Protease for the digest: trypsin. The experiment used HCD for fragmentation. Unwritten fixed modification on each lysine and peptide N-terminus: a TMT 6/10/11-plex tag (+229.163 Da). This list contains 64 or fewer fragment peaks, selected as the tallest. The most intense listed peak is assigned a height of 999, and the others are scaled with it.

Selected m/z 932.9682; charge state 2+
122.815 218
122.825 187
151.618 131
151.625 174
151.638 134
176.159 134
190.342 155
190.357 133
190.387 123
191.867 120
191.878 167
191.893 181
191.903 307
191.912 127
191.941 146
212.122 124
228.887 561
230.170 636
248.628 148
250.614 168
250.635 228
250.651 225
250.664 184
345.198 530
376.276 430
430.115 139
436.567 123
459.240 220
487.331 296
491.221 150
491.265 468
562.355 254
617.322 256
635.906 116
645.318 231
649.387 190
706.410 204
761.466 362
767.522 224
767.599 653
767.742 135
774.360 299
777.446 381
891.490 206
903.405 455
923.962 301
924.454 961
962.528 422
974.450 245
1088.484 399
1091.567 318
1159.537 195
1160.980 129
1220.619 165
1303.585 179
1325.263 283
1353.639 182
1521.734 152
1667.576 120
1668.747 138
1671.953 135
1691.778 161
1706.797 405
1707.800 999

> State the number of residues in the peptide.
Number of residues: 12.

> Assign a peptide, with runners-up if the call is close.
  DNWEEANAGSWK - 99%

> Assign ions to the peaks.
| m/z | ion |
|---|---|
| 230.17 | cleaved tag |
| 345.20 | b1 |
| 376.28 | y1 |
| 459.24 | b2 |
| 562.36 | y2 |
| 617.32 | a3 |
| 645.32 | b3 |
| 649.39 | y3 |
| 706.41 | y4 |
| 774.36 | b4 |
| 777.45 | y5 |
| 891.49 | y6 |
| 903.41 | b5 |
| 923.96 | precursor-H2O²⁺ |
| 924.45 | precursor-NH3²⁺ |
| 962.53 | y7 |
| 974.45 | b6 |
| 1088.48 | b7 |
| 1091.57 | y8 |
| 1220.62 | y9 |
| 1303.59 | b10 |